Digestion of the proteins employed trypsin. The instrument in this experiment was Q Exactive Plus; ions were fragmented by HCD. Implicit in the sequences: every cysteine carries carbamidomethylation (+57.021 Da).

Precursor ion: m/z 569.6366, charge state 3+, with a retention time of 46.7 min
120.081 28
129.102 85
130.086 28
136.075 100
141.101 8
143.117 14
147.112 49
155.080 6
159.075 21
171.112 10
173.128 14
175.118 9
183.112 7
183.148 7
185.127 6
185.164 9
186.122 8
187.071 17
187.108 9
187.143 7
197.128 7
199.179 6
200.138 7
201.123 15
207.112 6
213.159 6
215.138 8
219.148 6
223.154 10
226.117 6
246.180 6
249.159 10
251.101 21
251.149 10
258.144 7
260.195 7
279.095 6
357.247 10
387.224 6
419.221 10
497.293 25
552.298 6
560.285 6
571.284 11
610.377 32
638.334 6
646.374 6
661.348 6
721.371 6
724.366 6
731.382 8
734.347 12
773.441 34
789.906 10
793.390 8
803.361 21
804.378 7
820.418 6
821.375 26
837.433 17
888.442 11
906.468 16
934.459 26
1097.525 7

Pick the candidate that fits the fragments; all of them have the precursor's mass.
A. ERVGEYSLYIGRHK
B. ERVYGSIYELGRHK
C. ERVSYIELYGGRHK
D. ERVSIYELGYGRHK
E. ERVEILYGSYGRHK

Option A.

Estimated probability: 0.99
Assigned peaks:
- 136.08: imm(Y)
- 129.10: y1-H2O
- 147.11: y1
- 773.44: y6
- 610.38: y5
- 130.09: y1-NH3
- 821.38: b7
- 934.46: b8
- 497.29: y4
- 159.08: internal GE-CO
- 251.10: internal YS
- 803.36: b7-H2O
- 187.07: internal GE
- 906.47: a8
- 201.12: internal SL
- 143.12: internal IG-CO
- 173.13: internal SL-CO
- 734.35: b6
- 571.28: b5
- 171.11: internal IG
- 1097.53: b9
- 183.11: internal SL-H2O
- 387.22: y6++